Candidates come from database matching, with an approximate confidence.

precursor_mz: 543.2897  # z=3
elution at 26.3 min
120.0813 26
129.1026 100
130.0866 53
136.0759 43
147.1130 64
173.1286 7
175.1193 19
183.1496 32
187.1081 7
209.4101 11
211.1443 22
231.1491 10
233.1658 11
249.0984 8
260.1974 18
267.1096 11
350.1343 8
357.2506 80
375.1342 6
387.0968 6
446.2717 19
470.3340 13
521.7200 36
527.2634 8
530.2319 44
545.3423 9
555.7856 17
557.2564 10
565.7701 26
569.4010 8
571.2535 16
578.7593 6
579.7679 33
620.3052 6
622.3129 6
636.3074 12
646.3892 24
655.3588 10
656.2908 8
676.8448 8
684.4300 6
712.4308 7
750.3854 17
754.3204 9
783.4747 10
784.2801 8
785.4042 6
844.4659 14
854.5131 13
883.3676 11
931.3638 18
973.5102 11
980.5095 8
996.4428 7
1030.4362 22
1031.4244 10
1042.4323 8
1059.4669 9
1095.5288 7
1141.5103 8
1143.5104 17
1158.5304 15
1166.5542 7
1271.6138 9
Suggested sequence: KFLEHEC[Carbamidomethyl]DVLPLK
Estimated probability: 99%
Calculated monoisotopic mass: 1626.8440 Da | Mass error: +2.0 ppm | Explained intensity: 65% | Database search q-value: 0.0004
Ion assignments: y1 = 147.1130; y2 = 260.1974; y3 = 357.2506; y4 = 470.3340; y5 = 569.4010; y6 = 684.4300; y7 = 844.4659; y8 = 973.5102; y9++ = 555.7856; y10++ = 620.3052; y11++ = 676.8448; y12++ = 750.3854; b5 = 655.3588; b8 = 1059.4669; b8++ = 530.2319; b9 = 1158.5304; b9++ = 579.7679; b10 = 1271.6138; b10++ = 636.3074; y1-H2O = 129.1026; y1-NH3 = 130.0866; b8-NH3 = 1042.4323; b8-NH3++ = 521.7200; b9-NH3 = 1141.5103; b9-NH3++ = 571.2535; int. LP-CO = 183.1496; int. LP = 211.1443; int. EH-H2O = 249.0984; int. EH = 267.1096; int. C[Carbamidomethyl]DV = 375.1342; int. FLEH = 527.2634; imm F = 120.0813

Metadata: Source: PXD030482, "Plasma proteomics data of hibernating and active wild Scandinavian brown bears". Sampled organism(s): Ursus arctos arctos. Recorded for this sample: material: blood plasma (EDTA); extract: 50K MWCO filter permeate. Digestion of the proteins employed trypsin. Spectra from Q Exactive HF, fragmentation method HCD.